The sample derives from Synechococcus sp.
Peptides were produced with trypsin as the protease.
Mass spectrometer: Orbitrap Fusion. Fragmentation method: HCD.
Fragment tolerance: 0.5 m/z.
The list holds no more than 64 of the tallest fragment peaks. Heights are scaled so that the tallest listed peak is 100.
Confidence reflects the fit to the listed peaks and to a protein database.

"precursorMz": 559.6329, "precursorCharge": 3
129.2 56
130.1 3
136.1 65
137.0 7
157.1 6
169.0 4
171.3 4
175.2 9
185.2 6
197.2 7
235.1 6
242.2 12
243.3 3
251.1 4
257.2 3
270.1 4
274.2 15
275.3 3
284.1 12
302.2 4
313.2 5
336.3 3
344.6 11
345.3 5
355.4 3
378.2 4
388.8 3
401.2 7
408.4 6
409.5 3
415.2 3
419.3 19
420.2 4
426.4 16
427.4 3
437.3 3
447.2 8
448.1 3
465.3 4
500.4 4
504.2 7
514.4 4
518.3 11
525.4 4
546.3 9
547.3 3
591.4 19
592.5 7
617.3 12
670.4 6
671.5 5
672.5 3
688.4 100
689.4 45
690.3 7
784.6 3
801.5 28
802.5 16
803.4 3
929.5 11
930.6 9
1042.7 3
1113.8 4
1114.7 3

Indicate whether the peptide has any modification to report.
Nope.

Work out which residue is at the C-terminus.
The residue is arginine (R).

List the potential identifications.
{"EGDYVALKLPSTEVR": "99%"}

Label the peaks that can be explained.
mz,ion
136.1,imm Y
157.1,y1-H2O
175.2,y1
257.2,y2-NH3
274.2,y2
284.1,b3-H2O
302.2,b3
344.6,y6++
401.2,y7++
447.2,b4-H2O
448.1,b4-H2O iso1
504.2,y4
546.3,b5-H2O
547.3,b5-H2O iso1
591.4,y5
592.5,y5 iso1
617.3,b6-H2O
670.4,y6-H2O
688.4,y6
689.4,y6 iso1
801.5,y7
802.5,y7 iso1
929.5,y8
1042.7,y9
1113.8,y10
1114.7,y10 iso1

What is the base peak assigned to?
Ion y6 is the peak at m/z 688.4: the last 6 residues (PSTEVR), charge 1+.